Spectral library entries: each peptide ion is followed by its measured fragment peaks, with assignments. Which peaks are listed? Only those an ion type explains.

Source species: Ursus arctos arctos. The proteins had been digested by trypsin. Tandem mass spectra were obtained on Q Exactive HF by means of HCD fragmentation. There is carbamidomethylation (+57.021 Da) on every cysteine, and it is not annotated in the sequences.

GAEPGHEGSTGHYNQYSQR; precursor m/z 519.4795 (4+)
958.434 1.000 (y7)
795.376 0.931 (y6)
390.209 0.511 (y3)
553.275 0.482 (y4)
681.329 0.475 (y5)
175.119 0.462 (y1)
230.113 0.420 (a3)
699.311 0.411 (y12(2+))
606.606 0.387 (y16(3+))
555.245 0.347 (y14(3+))
763.829 0.325 (y13(2+))
569.235 0.237 (YNQY internal)
548.256 0.217 (y8(2+))
755.328 0.209 (y13-17(2+))
754.826 0.174 (y13-18(2+))
832.358 0.163 (y14(2+))
941.416 0.162 (y7-17)
689.285 0.159 (b14-17(2+))
292.141 0.143 (PGH internal)
303.178 0.143 (y2)
690.799 0.132 (y12-17(2+))
574.251 0.131 (y15(3+))
778.349 0.131 (y6-17)
421.182 0.129 (EPGH internal)
860.875 0.125 (y15(2+))
834.344 0.124 (b16-18(2+))
568.258 0.092 (y9-17(2+))
258.108 0.091 (b3)
324.129 0.089 (GHE internal)
Match confidence: 99%

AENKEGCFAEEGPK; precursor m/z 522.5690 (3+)
173.092 1.000 (a2)
630.309 0.779 (y6)
994.429 0.690 (y9)
120.081 0.688 (imm(F))
301.187 0.679 (y3)
129.102 0.597 (y1-18)
1123.473 0.510 (y10)
777.378 0.483 (y7)
201.087 0.453 (b2)
559.272 0.450 (y5)
155.081 0.393 (GP internal)
430.229 0.392 (y4)
244.166 0.281 (y2)
626.288 0.214 (y11(2+))
243.145 0.174 (NK internal)
683.310 0.174 (y12(2+))
412.220 0.158 (y4-18)
541.262 0.157 (y5-18)
937.406 0.125 (y8)
372.188 0.121 (ENK internal)
1105.461 0.117 (y10-18)
739.324 0.116 (y13-18(2+)+i)
674.796 0.110 (y12-17(2+))
789.319 0.110 (b7)
738.826 0.107 (y13-18(2+))
133.043 0.099 (imm(C(cam)))
226.155 0.098 (y2-18)
354.177 0.092 (ENK-18 internal)
147.113 0.083 (y1)
329.090 0.078 (EGC-18 internal)
127.087 0.071 (GP-28 internal)
347.101 0.060 (EGC internal)
629.291 0.055 (b6)
612.296 0.054 (y6-18)
240.134 0.051 (KE-18 internal)
130.086 0.047 (y1-17)
475.196 0.041 (KEGC internal)
747.830 0.040 (y13(2+))
429.210 0.040 (NKEG internal)
554.262 0.038 (b5-18)
283.177 0.037 (y3-18)
191.117 0.034 (FA-28 internal)
674.305 0.034 (y12-18(2+))
772.290 0.033 (b7-17)
501.231 0.032 (ENKE internal)
572.267 0.031 (b5)
219.113 0.029 (FA internal)
936.390 0.028 (b8)
617.774 0.028 (y11-17(2+))
771.311 0.028 (b7-18)
218.060 0.027 (GC internal)
258.145 0.027 (KE internal)
976.422 0.026 (y9-18)
920.385 0.025 (y8-17)
1251.559 0.024 (y11)
Match confidence: 99%

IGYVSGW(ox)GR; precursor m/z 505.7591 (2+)
136.076 1.000 (imm(Y))
86.097 0.839 (imm(L/I))
578.271 0.561 (y5)
897.424 0.383 (y8)
416.206 0.354 (y3-18)
677.339 0.328 (y6)
235.145 0.162 (YV-28 internal)
840.403 0.146 (y7)
72.082 0.136 (imm(V))
334.177 0.130 (b3)
171.113 0.122 (b2)
491.238 0.117 (y4)
263.142 0.092 (YV internal)
175.120 0.078 (y1)
560.261 0.055 (y5-18)
193.098 0.051 (GY-28 internal)
221.093 0.047 (GY internal)
473.228 0.043 (y4-18)
143.118 0.039 (a2)
659.329 0.035 (y6-18)
879.412 0.030 (y8-18)
561.248 0.025 (y5-17)
158.093 0.024 (y1-17)
244.132 0.023 (VSG internal)
320.161 0.023 (GYV internal)
232.141 0.020 (y2)
347.137 0.019 (SGW(ox) internal)
407.193 0.018 (GYVS internal)
112.088 0.018 (imm(R-17))
434.217 0.017 (y3)
822.390 0.017 (y7-18)
215.115 0.016 (y2-17)
474.212 0.014 (y4-17)
187.108 0.014 (VS internal)
226.121 0.012 (VSG-18 internal)
129.114 0.012 (imm(R))
260.106 0.010 (GW(ox) internal)
Match confidence: 90%